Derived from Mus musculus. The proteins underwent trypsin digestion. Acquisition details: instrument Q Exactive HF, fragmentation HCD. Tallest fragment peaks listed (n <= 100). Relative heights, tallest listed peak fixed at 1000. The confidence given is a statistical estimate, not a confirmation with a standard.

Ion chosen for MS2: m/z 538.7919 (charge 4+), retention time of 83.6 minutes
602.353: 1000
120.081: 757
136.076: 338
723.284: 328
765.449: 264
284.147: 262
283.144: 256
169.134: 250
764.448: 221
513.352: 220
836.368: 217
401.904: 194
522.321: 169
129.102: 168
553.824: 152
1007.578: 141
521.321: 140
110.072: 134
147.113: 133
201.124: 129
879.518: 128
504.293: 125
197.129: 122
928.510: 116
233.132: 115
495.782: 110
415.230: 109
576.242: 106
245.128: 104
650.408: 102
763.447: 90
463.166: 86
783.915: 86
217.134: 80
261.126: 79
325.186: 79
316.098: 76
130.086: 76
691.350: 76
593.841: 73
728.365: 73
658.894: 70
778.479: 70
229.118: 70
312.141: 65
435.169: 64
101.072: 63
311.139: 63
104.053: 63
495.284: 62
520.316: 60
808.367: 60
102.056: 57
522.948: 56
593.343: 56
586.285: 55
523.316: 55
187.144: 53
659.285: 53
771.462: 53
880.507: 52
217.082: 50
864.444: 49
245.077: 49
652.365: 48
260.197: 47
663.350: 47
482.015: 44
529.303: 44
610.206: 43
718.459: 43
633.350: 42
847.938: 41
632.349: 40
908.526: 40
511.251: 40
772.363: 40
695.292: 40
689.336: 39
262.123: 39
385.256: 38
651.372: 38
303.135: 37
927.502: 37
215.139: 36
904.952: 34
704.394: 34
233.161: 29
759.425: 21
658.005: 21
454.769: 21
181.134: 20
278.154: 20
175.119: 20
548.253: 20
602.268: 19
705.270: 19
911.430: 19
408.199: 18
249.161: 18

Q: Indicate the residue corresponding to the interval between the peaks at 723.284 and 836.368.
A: Observed 113.084, residue mass 113.084, matched to leucine or isoleucine (L/I).

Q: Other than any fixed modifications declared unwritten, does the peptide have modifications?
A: Yes. Present: oxidation on M1.

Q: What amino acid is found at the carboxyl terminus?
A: Lysine, i.e. K.

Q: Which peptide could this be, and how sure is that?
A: M[+15.9949]IPCDFLIPVQTQHPIRK
Match confidence: 0.99

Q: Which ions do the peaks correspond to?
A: [(101.072, "imm. Q"), (104.053, "imm. M"), (110.072, "imm. H"), (120.081, "imm. F"), (129.102, "y1-H2O"), (130.086, "y1-NH3"), (147.113, "y1"), (197.129, "b2-CH4SO"), (233.132, "a2"), (261.126, "b2"), (316.098, "PCD internal"), (325.186, "PVQ internal"), (401.904, "y10 3+"), (463.166, "PCDF internal"), (495.284, "y8-H2O 2+"), (495.782, "y8-NH3 2+"), (504.293, "y8 2+"), (513.352, "y4"), (553.824, "y9 2+"), (593.343, "y10-H2O 2+"), (593.841, "y10-NH3 2+"), (602.353, "y10 2+"), (650.408, "y5"), (658.894, "y11 2+"), (659.285, "b6-CH4SO"), (689.336, "PCDFLI internal"), (691.350, "PVQTQH internal"), (695.292, "a6"), (705.270, "b6-H2O"), (723.284, "b6"), (778.479, "y6"), (836.368, "b7"), (879.518, "y7"), (1007.578, "y8")]

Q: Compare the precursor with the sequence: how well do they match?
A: We calculate m/z 538.7906, so the error is +2.4 ppm.

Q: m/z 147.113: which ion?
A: The ion observed at m/z 147.113 is y1. It represents the last residue (K), charge 1+.

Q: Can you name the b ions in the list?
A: b2, b6 and b7.

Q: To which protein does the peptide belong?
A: Glucose-6-phosphate isomerase (Gpi, P06745), residues 401 to 418 (not unique: other genes encoding it, 1).